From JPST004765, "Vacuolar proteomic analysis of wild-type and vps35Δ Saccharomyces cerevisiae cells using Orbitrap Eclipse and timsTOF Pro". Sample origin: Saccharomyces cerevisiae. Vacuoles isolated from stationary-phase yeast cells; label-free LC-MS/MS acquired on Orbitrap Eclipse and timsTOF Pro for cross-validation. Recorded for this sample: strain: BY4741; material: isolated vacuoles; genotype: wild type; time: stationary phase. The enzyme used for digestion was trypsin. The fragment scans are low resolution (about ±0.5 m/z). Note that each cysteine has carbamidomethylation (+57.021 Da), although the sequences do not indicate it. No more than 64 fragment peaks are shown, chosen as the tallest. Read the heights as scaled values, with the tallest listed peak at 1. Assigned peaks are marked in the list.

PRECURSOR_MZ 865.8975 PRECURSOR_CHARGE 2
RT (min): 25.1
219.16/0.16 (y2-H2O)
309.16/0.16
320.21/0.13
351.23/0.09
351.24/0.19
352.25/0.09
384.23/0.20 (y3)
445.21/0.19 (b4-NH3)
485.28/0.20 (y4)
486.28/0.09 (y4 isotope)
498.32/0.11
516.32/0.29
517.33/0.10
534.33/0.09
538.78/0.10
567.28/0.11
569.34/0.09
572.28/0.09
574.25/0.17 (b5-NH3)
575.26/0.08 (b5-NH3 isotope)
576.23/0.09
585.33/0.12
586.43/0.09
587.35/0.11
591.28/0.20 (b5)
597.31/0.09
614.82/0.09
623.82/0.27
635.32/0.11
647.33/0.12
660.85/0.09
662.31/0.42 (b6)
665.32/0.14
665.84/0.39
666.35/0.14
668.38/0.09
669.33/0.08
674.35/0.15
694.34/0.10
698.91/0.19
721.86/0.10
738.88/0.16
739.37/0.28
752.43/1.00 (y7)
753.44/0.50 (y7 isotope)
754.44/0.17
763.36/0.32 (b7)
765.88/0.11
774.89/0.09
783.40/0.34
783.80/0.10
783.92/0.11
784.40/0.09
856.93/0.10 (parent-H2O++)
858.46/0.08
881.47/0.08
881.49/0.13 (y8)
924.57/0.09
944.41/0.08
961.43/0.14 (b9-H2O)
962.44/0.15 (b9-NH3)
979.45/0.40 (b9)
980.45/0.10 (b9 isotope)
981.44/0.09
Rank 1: QDFAEATSEPGLTFAF
Certainty: highly likely, 90%
Chemical formula: C79H111N17O27
Theoretical neutral mass: 1729.7835 Da
Mass error: -1.8 ppm
Cleavages seen: 7 of 15
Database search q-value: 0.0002
Protein: Saccharopepsin (PEP4, P07267)
Protein positions: 176-191
Neutral mass: 1729.780 Da
Cleavage: one end was not made by the enzyme
Residues whose order the peaks leave open: Q1-E5, P10-L12, F14-F16